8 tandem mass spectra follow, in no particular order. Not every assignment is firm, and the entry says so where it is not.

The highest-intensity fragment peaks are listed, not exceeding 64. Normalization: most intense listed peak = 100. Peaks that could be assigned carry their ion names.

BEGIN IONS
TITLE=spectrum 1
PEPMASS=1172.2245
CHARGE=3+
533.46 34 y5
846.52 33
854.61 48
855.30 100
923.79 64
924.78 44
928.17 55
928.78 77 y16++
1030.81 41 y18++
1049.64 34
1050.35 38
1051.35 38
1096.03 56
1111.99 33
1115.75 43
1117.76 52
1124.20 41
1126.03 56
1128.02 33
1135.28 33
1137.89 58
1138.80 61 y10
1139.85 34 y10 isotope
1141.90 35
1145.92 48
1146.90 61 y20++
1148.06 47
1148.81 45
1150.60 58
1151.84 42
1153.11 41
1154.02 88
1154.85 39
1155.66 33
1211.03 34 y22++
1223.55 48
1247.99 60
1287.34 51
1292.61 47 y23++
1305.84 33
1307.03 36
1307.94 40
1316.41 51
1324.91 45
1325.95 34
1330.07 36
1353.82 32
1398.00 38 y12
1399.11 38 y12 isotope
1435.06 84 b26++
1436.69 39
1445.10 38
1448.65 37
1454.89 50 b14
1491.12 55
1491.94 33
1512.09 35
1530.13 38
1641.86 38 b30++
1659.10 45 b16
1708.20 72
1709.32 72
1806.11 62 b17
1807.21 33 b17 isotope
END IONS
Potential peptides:
1. ATIANM[+15.9949]SPEYGATMGFFPVDQMTLN[+0.9840]YLSLTGR via the M+1 peak [uncertain, 55%]
2. ATIANM[+15.9949]SPEYGATMGFFPVDQ[+0.9840]MTLNYLSLTGR via the M+1 peak [outside chance, 15%]
3. ATIANM[+15.9949]SPEYGATMGFFPVDQMTLNYLSLTGR via the M+2 peak [outside chance, 5%]
4. ATIANMSPEYGATM[+15.9949]GFFPVDQMTLNYLSLTGR via the M+2 peak [outside chance, 5%]
5. something else [outside chance, 20%]

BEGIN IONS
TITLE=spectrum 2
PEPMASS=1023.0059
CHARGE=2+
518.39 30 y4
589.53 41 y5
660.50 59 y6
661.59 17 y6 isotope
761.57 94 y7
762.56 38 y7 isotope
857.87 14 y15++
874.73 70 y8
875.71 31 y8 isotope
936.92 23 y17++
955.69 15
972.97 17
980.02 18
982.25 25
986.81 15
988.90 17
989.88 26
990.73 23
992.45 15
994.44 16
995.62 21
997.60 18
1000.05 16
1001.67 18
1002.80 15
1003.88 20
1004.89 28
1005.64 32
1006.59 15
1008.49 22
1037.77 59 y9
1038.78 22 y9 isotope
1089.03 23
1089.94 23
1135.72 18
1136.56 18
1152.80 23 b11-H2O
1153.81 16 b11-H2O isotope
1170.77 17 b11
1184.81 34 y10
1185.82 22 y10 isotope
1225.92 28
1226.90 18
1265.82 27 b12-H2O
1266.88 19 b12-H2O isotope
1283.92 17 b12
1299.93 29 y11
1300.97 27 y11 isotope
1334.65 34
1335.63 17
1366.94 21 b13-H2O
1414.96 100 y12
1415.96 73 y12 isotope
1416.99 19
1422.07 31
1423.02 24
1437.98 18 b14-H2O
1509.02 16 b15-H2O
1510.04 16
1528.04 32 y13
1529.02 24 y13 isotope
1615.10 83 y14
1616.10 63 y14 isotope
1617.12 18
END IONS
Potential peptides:
1. TAASVSIDDFYLTAADQQK via the M+1 peak [probable, 90%]
Formula: C89H138N22O33
Intensity explained: 63%
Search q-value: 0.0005
Protein's organism: Selaginella moellendorffii

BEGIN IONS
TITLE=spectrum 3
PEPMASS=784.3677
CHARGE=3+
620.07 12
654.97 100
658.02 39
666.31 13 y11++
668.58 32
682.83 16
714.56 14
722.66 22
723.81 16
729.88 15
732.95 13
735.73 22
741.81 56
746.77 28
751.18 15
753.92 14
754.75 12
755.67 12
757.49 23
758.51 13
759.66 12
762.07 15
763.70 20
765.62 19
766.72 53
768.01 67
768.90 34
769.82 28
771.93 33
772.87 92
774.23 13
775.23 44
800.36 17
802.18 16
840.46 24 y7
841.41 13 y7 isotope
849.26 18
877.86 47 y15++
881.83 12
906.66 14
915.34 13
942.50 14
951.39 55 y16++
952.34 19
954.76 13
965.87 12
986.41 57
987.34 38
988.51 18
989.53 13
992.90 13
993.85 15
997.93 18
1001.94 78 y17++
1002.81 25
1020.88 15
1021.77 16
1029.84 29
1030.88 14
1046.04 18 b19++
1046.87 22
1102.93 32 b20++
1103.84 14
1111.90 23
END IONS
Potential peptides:
1. GAGYTFGHDISEQFNHTNNLK via the M+1 peak [uncertain, 40%]
2. GAGYTFGHDISEQFN[+0.9840]HTNNLK [outside chance, 20%]
3. GAGYTFGHDISEQFNHTN[+0.9840]NLK [outside chance, 20%]
4. GAGYTFGHDISEQ[+0.9840]FNHTNNLK [outside chance, 10%]
The 1 Da shift has two readings: isotope or deamidation.
Protein's organism: Selaginella moellendorffii

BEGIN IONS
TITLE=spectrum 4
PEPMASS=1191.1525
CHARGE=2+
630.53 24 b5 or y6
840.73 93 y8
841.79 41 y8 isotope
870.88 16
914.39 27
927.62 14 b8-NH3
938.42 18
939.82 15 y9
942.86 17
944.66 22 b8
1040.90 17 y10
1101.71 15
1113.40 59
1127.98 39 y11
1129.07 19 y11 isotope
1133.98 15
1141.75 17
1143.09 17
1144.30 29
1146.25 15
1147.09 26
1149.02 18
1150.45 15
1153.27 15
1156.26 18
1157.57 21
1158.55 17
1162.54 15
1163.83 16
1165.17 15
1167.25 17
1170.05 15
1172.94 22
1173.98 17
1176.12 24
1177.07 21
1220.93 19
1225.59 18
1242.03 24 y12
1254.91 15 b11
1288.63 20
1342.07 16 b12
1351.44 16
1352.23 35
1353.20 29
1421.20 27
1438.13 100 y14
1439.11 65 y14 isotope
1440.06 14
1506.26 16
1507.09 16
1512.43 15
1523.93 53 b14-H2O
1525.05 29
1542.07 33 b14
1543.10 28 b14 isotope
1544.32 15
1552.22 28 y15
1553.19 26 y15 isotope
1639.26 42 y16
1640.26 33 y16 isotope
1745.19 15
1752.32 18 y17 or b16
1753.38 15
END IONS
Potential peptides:
1. AW[+31.9898]INIISNPVNSTVPIAAEVLK [outside chance, 35%]
2. something else [favoured, 65%]

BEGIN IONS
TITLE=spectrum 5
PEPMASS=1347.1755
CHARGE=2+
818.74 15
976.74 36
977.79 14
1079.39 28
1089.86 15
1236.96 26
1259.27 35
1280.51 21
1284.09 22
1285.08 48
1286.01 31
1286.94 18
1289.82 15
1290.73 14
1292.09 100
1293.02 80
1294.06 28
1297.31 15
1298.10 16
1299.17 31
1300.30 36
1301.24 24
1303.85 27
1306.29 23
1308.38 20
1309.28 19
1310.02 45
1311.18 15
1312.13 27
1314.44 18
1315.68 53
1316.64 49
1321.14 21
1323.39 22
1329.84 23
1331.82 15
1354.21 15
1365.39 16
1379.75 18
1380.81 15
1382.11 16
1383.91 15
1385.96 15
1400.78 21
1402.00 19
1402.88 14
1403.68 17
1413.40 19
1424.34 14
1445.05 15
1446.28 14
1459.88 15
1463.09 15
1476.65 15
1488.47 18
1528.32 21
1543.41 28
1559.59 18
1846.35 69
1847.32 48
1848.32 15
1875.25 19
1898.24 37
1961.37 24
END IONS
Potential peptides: not identified

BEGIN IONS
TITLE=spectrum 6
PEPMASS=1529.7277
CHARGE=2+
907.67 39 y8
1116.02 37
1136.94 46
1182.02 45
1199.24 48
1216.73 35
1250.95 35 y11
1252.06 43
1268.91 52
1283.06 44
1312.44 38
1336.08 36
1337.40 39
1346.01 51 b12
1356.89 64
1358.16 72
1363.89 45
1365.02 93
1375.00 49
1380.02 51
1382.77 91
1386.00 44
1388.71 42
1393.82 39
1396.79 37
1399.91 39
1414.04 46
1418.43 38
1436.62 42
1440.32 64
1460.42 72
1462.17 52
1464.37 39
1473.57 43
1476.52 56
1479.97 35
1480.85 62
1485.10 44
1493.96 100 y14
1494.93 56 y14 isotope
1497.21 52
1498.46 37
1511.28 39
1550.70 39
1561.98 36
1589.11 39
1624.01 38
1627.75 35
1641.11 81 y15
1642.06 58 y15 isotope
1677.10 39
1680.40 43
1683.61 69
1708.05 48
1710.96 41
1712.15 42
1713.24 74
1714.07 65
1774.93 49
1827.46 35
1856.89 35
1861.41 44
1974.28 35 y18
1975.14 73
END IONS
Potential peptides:
1. TVDLNDVNVIDFAFDGADEVDASM[+15.9949]NLIK via the M+2 peak [outside chance, 35%]
2. something else [favoured, 65%]

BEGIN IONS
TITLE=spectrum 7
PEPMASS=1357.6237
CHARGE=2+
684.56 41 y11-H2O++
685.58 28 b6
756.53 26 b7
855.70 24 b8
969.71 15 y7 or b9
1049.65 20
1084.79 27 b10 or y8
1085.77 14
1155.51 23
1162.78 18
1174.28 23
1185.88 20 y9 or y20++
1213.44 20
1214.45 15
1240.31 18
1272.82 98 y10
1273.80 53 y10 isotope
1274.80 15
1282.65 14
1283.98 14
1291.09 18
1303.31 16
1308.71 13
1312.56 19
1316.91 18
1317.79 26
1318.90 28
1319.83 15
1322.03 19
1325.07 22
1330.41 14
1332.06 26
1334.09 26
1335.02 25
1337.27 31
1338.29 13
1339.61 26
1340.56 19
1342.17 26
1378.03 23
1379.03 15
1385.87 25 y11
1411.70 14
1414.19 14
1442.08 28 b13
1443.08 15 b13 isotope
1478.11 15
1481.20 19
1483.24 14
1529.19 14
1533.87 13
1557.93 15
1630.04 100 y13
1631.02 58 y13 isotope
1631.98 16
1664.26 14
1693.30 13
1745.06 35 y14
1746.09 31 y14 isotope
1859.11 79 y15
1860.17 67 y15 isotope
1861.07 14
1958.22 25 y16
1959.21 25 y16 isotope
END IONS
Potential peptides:
1. DDIELVAVNDPFISTDYM[+15.9949]AYMFK via the M+1 peak [uncertain, 40%]
2. DDIELVAVNDPFISTDYMAYM[+15.9949]FK via the M+1 peak [outside chance, 20%]
3. DDIELVAVN[+0.9840]DPFISTDYM[+15.9949]AYMFK [outside chance, 15%]
4. something else [outside chance, 25%]

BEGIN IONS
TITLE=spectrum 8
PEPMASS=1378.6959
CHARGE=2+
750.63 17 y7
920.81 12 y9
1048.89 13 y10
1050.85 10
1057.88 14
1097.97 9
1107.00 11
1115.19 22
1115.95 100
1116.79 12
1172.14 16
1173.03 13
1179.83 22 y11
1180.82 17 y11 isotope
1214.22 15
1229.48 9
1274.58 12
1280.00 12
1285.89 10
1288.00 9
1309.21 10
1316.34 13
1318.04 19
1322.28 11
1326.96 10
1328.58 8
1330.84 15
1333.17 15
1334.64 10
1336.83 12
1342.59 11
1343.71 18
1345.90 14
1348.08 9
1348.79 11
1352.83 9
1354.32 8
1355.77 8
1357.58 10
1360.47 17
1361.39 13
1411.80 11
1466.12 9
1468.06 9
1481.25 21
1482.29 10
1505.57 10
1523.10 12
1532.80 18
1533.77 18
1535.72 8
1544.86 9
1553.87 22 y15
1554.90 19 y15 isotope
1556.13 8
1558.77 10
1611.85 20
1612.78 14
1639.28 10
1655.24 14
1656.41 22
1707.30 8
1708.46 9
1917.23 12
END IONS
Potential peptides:
1. GLELIPSENFTSTSVMQAVGSIMTNK via the M+2 peak [favoured, 65%]
2. GLELIPSEN[+0.9840]FTSTSVMQAVGSIMTNK via the M+1 peak [outside chance, 10%]
3. something else [outside chance, 25%]
The 1 Da shift has two readings: isotope or deamidation.

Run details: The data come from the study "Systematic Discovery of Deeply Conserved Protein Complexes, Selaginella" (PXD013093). The sample was prepared from Selaginella moellendorffii. The digestion used trypsin. Recorded on Orbitrap Fusion Lumos. Fragment masses are of low resolution, good to about 0.5 m/z.